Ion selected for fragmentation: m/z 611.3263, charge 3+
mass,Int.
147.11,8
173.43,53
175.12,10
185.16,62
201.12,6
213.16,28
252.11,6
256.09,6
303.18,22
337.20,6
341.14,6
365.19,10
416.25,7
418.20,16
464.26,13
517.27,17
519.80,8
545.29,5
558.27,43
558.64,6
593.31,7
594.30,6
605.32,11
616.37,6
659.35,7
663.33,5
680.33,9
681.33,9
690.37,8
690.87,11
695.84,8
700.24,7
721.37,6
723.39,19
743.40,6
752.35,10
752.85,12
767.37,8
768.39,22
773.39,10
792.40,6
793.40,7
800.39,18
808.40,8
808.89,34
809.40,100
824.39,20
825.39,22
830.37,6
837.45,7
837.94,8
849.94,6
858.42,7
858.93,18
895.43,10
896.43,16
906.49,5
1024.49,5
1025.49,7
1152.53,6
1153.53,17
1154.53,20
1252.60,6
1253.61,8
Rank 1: GTDIKLDEESKELGGLK (90%)
Elemental formula: C78H134N20O30
Calculated mass: 1830.9575 Da
Bond coverage: 7 of 16
Taxon: Enterocloster hominis
Fragment annotation: 147.11 [y1], 616.37 [y6], 416.25 [y8++], 545.29 [y10++], 659.35 [y12++], 723.39 [y13++], 837.45 [y15++], 558.64 [y15+++], 743.40 [b7], 256.09 [b3-H2O], 605.32 [p-H2O+++]
Likely also present: IVLGGHVEQAGSYVDAGR (3+), giving 175.12 [y1], 213.16 [b2], 303.18 [y3], 418.20 [y4], 517.27 [y5], 680.33 [y6], 767.37 [y7], 824.39 [y8], 895.43 [y9]

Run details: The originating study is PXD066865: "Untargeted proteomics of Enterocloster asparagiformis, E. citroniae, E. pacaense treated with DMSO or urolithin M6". Experimental condition: material: cell lysate; treatment: vehicle (DMSO); time: 4 h. Digestion protease: trypsin. The data come from Orbitrap Fusion.